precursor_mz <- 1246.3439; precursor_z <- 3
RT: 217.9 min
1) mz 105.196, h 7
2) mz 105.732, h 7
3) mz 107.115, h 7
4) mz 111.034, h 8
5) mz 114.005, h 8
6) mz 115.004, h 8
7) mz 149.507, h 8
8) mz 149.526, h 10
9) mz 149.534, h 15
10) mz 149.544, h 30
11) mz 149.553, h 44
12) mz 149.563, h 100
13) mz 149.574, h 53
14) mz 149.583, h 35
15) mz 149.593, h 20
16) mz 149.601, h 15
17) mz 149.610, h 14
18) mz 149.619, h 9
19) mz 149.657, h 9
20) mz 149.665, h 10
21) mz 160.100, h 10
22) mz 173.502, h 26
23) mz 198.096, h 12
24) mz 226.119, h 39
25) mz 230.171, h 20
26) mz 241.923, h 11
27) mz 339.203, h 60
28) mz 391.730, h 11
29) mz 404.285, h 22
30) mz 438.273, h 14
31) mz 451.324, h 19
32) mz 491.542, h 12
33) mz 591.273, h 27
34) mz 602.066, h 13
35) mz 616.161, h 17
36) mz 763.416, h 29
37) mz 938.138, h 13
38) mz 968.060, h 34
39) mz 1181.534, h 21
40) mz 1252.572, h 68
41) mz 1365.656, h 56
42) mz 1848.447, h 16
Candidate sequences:
#1 [+304.2071]-VTEEC[+57.0215]EEAIPQLVPIGETPDK[+304.2071]ENVK[+304.2071] (highly likely, 90%)
Modifications: a TMTpro tag on the N-terminus, carbamidomethylation on C5, a TMTpro tag on K21 and a TMTpro tag on K25; Monoisotopic mass: 3736.0062 Da; Share of listed intensity explained: 33%; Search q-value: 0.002; Protein match: Ribosomal L1 domain-containing protein 1 (Rsl1d1, Q8BVY0)
Ion assignments: y1+ at 451.32, y12++ at 968.06, b1+ at 404.29, b4+ at 763.42, b7+ at 1181.53, b8+ at 1252.57, b9+ at 1365.66, internal-IPQ at 339.20, internal-PQLV at 438.27

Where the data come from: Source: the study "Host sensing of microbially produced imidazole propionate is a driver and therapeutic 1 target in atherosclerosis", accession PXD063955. Sample source (organism): Mus musculus. The proteins had been digested by trypsin. Instrument used: Orbitrap Fusion. Fragmentation used: HCD.